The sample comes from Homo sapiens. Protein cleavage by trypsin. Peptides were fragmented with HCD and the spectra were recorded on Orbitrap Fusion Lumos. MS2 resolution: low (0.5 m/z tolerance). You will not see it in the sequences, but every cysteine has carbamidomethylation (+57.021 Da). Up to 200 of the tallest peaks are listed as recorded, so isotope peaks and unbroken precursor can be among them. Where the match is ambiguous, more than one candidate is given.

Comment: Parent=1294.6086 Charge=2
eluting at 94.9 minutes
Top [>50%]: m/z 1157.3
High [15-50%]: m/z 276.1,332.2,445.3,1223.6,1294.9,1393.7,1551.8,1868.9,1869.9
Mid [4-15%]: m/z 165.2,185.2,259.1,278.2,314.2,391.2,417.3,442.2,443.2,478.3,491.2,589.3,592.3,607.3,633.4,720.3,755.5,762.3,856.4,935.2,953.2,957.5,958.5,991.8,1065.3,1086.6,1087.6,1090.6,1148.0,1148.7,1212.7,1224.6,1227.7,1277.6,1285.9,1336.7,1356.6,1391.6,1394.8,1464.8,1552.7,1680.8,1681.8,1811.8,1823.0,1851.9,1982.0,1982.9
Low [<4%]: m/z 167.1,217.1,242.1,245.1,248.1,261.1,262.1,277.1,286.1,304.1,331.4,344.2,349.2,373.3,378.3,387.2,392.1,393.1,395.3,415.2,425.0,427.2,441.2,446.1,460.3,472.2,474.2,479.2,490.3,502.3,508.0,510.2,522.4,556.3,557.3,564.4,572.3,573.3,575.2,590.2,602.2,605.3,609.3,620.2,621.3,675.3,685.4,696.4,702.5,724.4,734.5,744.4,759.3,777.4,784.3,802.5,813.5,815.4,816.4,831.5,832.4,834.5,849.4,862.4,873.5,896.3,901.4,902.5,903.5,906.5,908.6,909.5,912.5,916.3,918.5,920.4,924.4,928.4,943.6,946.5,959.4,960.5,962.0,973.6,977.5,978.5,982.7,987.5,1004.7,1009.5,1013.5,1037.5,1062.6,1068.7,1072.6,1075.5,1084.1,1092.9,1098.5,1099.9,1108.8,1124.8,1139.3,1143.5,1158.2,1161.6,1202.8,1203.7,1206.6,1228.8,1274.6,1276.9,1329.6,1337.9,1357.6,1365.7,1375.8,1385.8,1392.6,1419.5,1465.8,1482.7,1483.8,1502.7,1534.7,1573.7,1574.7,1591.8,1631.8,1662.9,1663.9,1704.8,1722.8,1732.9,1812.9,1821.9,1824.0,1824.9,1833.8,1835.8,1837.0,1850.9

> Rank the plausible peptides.
FQPSFIGMESAGIHETTYNSIMK, 0.99

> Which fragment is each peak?
mz,ion
259.1,b2-NH3
276.1,b2
278.2,y2
391.2,y3
392.1,y3+i
442.2,b4-H2O
443.2,b4-NH3
478.3,y4
479.2,y4+i
589.3,b5-H2O
592.3,y5
607.3,b5
720.3,b6
755.5,y6
777.4,b7
856.4,y7
935.2,y17²⁺
957.5,y8
958.5,y8+i
1009.5,a9
1037.5,b9
1065.3,y19²⁺
1086.6,y9
1087.6,y9+i
1157.3,y21²⁺
1206.6,y10-NH3
1223.6,y10
1224.6,y10+i
1336.7,y11
1337.9,y11+i
1365.7,b13
1393.7,y12
1394.8,y12+i
1464.8,y13
1465.8,y13+i
1502.7,b14
1534.7,y14-NH3
1551.8,y14
1552.7,y14+i
1631.8,b15
1680.8,y15
1681.8,y15+i
1704.8,a16
1811.8,y16
1812.9,y16+i
1833.8,b17
1850.9,y17-H2O
1868.9,y17
1869.9,y17+i
1982.0,y18
1982.9,y18+i

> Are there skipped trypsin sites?
Zero.